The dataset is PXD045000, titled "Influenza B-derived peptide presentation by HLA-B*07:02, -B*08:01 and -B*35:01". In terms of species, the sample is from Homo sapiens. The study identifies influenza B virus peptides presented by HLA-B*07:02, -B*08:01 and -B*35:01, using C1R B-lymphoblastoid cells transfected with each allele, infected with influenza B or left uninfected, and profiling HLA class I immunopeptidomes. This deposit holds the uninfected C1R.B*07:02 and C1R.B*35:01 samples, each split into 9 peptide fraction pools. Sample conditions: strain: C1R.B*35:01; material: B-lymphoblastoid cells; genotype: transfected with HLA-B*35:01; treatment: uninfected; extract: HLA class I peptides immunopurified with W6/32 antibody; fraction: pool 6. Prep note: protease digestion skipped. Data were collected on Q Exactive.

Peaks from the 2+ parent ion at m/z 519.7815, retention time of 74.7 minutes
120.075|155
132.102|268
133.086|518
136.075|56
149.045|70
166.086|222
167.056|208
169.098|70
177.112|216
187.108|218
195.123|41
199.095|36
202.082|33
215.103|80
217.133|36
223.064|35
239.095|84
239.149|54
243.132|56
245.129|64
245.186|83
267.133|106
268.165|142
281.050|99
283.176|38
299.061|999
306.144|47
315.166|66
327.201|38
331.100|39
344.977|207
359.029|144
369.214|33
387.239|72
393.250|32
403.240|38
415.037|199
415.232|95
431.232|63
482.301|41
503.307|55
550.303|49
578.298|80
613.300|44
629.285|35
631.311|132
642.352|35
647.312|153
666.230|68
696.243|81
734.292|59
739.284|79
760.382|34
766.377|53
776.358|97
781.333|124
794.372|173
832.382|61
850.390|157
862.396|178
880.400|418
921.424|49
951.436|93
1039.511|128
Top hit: FPAVYSELL - good, 90%
Modifications: none
Formula: C51H75N9O14
Precursor error: +4.9 ppm
Share of listed intensity explained: 15%
Fragment assignments:
y(1): 132.102
imm(Y): 136.075
a(2): 217.133
b(2): 245.129
y(2): 245.186
a(4): 387.239
b(4): 415.232
a(5): 550.303
b(5): 578.298
a(7): 766.377
b(7)-H2O: 776.358
b(7): 794.372